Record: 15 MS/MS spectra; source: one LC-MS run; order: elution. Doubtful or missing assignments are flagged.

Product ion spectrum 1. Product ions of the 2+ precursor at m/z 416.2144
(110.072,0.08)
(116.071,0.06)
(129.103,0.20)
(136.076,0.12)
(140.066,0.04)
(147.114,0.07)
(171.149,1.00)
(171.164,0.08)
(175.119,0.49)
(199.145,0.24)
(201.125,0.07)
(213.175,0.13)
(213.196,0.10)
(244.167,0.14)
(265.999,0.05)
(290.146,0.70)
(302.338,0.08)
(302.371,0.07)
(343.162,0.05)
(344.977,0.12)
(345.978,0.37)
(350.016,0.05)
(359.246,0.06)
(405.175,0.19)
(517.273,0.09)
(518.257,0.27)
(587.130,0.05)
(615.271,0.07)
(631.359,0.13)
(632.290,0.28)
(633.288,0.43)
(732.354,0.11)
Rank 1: VVDIN[+0.9840]DR
Estimated probability: 99%
Ion assignments: a2 (171.149); y1 (175.119); b2 (199.145); y2 (290.146); y3 (405.175); y4 (518.257); y5-H2O (615.271); y5 (633.288); y6 (732.354)

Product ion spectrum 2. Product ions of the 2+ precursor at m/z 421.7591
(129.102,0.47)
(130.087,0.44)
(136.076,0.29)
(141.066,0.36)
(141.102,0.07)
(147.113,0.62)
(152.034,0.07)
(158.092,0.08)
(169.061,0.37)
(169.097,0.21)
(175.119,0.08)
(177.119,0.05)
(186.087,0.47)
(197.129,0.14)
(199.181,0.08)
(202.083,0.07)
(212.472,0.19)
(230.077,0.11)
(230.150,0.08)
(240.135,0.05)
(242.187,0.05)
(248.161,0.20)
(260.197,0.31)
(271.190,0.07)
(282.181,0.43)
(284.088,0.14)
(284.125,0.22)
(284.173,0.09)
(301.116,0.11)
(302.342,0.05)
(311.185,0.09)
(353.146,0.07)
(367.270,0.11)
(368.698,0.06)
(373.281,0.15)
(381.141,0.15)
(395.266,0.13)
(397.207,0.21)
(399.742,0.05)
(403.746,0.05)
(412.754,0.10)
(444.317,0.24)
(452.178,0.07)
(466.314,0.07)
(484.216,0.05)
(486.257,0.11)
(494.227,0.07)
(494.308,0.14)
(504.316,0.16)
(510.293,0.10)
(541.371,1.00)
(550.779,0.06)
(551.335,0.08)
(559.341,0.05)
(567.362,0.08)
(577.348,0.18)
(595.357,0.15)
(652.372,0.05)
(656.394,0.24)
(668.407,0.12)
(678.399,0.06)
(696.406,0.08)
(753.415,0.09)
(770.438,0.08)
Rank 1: [+27.9949]-RVPLTTK
Estimated probability: 75%
Ion assignments: y1-H2O (129.102); y1-NH3 (130.087); y1 (147.113); y2-H2O (230.150); y2 (248.161); b2 (284.173); precursor-H2O 2+ (412.754); a4 (466.314); b4 (494.308); y5 (559.341); a5 (567.362); b5-H2O (577.348); b5 (595.357); a6 (668.407); b6-H2O (678.399); b6 (696.406)

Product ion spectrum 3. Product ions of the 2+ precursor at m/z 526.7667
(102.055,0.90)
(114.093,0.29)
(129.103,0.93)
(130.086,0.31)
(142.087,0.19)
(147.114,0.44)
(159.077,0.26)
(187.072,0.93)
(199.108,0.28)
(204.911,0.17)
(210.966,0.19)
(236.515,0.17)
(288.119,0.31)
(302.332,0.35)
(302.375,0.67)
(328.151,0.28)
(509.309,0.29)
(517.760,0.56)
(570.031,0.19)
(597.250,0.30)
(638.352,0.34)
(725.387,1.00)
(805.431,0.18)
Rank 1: [+27.9949]-LGESEAYKK
Estimated probability: 90%
Ion assignments: E immonium (102.055); a1 (114.093); y1-H2O (129.103); y1-NH3 (130.086); b1 (142.087); y1 (147.114); GE-CO internal (159.077); GE internal (187.072); b2 (199.108); SEA internal (288.119); b3 (328.151); y4 (509.309); precursor-H2O 2+ (517.760); b6-H2O (597.250); y5 (638.352); y6 (725.387)

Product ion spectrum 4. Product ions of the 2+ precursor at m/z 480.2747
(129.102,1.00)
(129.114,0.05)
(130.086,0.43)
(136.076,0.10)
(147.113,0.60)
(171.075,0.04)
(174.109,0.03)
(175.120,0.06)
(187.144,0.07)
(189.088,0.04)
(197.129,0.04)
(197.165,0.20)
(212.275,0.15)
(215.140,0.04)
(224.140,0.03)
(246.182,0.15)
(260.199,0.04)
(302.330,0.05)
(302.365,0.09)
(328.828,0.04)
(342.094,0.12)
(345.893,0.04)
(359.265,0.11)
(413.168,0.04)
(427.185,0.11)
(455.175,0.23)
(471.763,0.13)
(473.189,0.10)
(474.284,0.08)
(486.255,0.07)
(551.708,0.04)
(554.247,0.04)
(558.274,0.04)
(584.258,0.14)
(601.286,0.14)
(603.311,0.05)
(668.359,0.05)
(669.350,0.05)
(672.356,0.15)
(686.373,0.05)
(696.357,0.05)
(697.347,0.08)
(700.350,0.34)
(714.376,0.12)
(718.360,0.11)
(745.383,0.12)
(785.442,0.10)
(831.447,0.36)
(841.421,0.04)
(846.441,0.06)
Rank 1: KIT[+27.9949]DDLVK
Estimated probability: 85%
Ion assignments: y1-H2O (129.102); y1-NH3 (130.086); y1 (147.113); y2 (246.182); y3 (359.265); precursor-NH3 2+ (471.763); IT[+27.9949]DD internal (473.189); b4 (486.255); b5-NH3 (584.258); b5 (601.286); a6 (686.373); b6-H2O (696.357); b6-NH3 (697.347); y6-H2O (700.350); b6 (714.376); y6 (718.360); y7 (831.447)

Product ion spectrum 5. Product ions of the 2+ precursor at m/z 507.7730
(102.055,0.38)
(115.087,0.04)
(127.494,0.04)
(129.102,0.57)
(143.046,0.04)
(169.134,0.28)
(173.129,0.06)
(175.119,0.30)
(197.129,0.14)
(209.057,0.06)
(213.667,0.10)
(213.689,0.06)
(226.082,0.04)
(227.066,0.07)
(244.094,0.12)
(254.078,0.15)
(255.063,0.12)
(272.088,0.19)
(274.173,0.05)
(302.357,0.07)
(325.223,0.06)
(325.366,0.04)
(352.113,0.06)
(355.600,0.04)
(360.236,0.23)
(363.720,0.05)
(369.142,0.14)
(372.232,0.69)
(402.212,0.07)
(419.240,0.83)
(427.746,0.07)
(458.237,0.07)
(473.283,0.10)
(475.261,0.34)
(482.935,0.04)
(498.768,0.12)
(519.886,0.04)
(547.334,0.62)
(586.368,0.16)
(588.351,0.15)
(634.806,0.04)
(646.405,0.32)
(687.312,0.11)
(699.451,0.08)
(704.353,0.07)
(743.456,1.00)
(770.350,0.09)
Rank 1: [+27.9949]-NEPVKPFR
Estimated probability: 85%
Ion assignments: E immonium (102.055); b1 (143.046); PV-CO internal (169.134); y1 (175.119); PV internal (197.129); a2 (244.094); b2-H2O (254.078); b2-NH3 (255.063); b2 (272.088); y4 2+ (274.173); PVK internal (325.223); b3-NH3 (352.113); y6-NH3 2+ (363.720); b3 (369.142); y6 2+ (372.232); y3-NH3 (402.212); y3 (419.240); y7-H2O 2+ (427.746); precursor-H2O 2+ (498.768); y4 (547.334); y5 (646.405); y6 (743.456)

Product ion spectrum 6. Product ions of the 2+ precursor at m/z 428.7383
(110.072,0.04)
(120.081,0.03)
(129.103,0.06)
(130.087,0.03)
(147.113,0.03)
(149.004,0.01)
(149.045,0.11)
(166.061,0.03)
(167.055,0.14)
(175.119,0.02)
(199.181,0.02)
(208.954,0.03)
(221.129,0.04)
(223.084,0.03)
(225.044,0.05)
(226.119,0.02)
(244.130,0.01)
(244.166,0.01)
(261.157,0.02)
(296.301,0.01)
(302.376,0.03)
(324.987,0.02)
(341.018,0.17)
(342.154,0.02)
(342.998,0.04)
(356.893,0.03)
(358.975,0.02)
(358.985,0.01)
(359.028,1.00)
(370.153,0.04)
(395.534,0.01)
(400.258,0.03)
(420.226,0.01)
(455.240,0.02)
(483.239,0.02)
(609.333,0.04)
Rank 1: [+27.9949]-HGFILNK
Estimated probability: 40%
Ion assignments: H immonium (110.072); F immonium (120.081); y1-H2O (129.103); y1-NH3 (130.087); y1 (147.113); b1 (166.061); b2 (223.084); y2-NH3 (244.130); y4 2+ (244.166); y2 (261.157); a3 (342.154); b3 (370.153); precursor-NH3 2+ (420.226); a4 (455.240); b4 (483.239)

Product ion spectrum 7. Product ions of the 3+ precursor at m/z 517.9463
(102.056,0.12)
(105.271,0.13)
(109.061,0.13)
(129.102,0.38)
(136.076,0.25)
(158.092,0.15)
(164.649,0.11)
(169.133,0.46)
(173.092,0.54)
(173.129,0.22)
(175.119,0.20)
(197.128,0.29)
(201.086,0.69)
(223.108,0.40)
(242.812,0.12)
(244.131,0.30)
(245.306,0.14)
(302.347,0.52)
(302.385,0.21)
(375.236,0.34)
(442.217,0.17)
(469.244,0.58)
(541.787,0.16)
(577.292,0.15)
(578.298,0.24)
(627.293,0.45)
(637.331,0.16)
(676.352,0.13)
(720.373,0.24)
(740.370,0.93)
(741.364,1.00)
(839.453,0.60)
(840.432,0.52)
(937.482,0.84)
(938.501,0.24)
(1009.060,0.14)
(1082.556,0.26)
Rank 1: AEIGVSGVVLSNHGGR
Estimated probability: 90%
Ion assignments: E immonium (102.056); y1-NH3 (158.092); a2 (173.092); y1 (175.119); b2 (201.086); y11 2+ (541.787); y6 (627.293); y7 (740.370); y8 (839.453); y9 (938.501); y11 (1082.556)

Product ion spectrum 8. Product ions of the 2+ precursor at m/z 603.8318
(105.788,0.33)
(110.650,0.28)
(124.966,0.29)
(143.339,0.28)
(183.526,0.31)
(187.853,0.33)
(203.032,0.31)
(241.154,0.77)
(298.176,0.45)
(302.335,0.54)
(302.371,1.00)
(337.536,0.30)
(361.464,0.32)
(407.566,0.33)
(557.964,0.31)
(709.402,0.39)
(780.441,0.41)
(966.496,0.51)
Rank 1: no peptide assigned

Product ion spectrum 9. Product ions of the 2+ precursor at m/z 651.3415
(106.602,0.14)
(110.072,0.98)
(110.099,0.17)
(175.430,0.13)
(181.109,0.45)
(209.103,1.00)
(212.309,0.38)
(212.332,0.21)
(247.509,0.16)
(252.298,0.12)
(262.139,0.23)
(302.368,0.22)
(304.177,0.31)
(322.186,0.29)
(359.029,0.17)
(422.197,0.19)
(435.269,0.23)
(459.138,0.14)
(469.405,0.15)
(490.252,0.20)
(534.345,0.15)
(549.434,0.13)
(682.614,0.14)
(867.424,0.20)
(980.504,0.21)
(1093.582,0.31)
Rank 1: HALIVYDDLS[+27.9949]K
Estimated probability: 90%
Ion assignments: H immonium (110.072); a2 (181.109); b2 (209.103); y2 (262.139); b3-H2O (304.177); b3 (322.186); b4 (435.269); y4 (490.252); b5 (534.345); y7 (867.424); y8 (980.504); y9 (1093.582)

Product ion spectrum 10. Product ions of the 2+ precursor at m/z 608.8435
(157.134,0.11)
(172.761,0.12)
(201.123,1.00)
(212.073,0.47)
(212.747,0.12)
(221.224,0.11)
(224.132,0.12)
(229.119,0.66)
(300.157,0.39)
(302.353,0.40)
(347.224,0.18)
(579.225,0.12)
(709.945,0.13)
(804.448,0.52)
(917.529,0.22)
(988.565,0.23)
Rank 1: DIALGS[+27.9949]SVVSIK
Estimated probability: 20%
Not ruled out: DIALGSS[+27.9949]VVSIK (20%)
Ion assignments, taking the likeliest candidate: a2 (201.123); b2 (229.119); b3 (300.157); y3 (347.224); y8 (804.448); y9 (917.529); y10 (988.565)

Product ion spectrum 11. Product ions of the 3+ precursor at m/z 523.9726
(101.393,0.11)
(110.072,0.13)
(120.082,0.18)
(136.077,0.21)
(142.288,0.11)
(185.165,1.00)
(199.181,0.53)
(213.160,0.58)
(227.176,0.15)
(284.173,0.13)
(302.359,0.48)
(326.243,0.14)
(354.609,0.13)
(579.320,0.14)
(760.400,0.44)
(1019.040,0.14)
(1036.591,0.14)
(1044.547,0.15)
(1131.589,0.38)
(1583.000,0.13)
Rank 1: LVLLSGQVYT[+27.9949]ALHK
Estimated probability: 35%
Ion assignments: H immonium (110.072); Y immonium (136.077); a2 (185.165); LL-CO internal (199.181); b2 (213.160); LL internal (227.176); y2 (284.173); b3 (326.243); y5-H2O (579.320); y6 (760.400); y9 (1044.547); y10 (1131.589)

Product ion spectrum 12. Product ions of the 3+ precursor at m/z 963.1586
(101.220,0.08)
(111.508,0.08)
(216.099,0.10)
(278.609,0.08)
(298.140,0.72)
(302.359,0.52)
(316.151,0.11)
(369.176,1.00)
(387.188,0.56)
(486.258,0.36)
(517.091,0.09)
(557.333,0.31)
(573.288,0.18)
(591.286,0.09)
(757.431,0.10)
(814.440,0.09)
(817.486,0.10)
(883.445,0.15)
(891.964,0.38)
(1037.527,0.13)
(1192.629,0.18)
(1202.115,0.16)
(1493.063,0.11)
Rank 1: [+27.9949]-SLSAVSQLYQPENHLGLHQAEPAEIK
Estimated probability: 40%
Ion assignments: SQ internal (216.099); b3-H2O (298.140); b3 (316.151); b4-H2O (369.176); b4 (387.188); b5 (486.258); y5 (557.333); b6 (573.288); b8 (814.440); y16-NH3 2+ (883.445); y16 2+ (891.964); y18 2+ (1037.527); y11 (1192.629)

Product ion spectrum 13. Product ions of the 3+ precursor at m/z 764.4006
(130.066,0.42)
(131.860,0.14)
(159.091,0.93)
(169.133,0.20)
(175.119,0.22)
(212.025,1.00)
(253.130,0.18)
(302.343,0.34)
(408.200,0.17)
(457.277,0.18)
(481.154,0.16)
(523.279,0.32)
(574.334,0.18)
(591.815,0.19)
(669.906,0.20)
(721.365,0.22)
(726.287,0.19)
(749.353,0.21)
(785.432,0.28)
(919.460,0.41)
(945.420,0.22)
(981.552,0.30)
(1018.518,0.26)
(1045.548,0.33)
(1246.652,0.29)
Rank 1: [+27.9949]-NGTPLHTLGVIDPVQM[+15.9949]SQLAR
Estimated probability: 20%
Not ruled out: NGTPLHT[+27.9949]LGVIDPVQM[+15.9949]SQLAR (5%); NGT[+27.9949]PLHTLGVIDPVQM[+15.9949]SQLAR (5%)
Ion assignments, taking the likeliest candidate: y1 (175.119); y9 2+ (523.279); y5 (574.334); y6 (721.365); b7 (749.353); b9 (919.460); y9-CH4SO (981.552); b10 (1018.518); y9 (1045.548); b12 (1246.652)

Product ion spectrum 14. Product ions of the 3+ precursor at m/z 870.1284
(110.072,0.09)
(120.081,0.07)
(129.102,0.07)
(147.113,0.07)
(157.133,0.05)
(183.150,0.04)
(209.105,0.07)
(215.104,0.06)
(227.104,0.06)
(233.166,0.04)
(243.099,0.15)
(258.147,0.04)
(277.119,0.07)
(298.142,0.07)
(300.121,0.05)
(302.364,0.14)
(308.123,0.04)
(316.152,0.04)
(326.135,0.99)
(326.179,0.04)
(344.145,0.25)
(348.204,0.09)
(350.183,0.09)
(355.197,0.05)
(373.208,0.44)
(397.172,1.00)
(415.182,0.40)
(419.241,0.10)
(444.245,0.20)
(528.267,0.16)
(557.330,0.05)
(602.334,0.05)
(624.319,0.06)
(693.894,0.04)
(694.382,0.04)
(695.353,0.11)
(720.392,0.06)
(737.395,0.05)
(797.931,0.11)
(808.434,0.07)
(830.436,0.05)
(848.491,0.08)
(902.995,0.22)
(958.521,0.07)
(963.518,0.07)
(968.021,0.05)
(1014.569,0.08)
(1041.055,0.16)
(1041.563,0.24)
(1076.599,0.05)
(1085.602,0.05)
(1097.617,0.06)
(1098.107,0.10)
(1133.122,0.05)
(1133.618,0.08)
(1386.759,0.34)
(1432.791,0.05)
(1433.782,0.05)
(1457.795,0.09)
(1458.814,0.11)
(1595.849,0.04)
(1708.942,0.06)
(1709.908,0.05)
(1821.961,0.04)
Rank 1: [+27.9949]-DVTAIFEPLHAPNVIDKYIAPEK
Estimated probability: 90%
Ion assignments: H immonium (110.072); F immonium (120.081); y1-H2O (129.102); y1 (147.113); HA internal (209.105); a2 (215.104); EP internal (227.104); b2 (243.099); y2-H2O (258.147); FE internal (277.119); APE internal (298.142); a3 (316.152); b3-H2O (326.135); b3 (344.145); PLH internal (348.204); y3-H2O (355.197); y3 (373.208); b4-H2O (397.172); b4 (415.182); PLHA internal (419.241); y4 (444.245); b5 (528.267); y5 (557.330); y12 2+ (693.894); y6 (720.392); y14 2+ (797.931); y7 (848.491); y16 2+ (902.995); y17-H2O 2+ (958.521); y8 (963.518); y18 2+ (1041.055); y18 2+ isotope (1041.563); y9 (1076.599); y20 2+ (1133.122); y20 2+ isotope (1133.618); y12 (1386.759); y13 (1457.795)

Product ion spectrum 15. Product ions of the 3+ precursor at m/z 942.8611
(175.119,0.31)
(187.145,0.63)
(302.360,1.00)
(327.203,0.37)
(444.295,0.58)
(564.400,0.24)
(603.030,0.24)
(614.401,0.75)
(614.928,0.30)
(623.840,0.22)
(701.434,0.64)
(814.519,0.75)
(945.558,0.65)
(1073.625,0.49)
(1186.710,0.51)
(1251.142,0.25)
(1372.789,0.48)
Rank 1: TLPTKPEMQSQLVSVLQMLSGLGLVR with an M+1 precursor
Estimated probability: 90%
Ion assignments: y1 (175.119); a2 (187.145); PTK internal (327.203); y4 (444.295); y6 (614.401); y7 (701.434); y8 (814.519); y9 (945.558); y10 (1073.625); y11 (1186.710)

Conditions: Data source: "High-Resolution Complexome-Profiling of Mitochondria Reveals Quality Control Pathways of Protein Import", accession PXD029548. Sampled organism(s): Saccharomyces cerevisiae. Complexome profiling of yeast mitochondria: digitonin-solubilised mitochondrial protein assemblies were separated by blue native gel electrophoresis, the gel lane was cryo-sliced into 0.3 mm slices and each slice was analysed by quantitative LC-MS to build abundance-mass profiles for the mitochondrial proteome. The profiles were used to find assemblies and quality-control factors at the protein import gate. The sample: material: isolated mitochondria; extract: digitonin-solubilised protein complexes, blue native gel slice; fraction: gel slice 113. Protein cleavage by trypsin. The instrument was Orbitrap Exploris 480.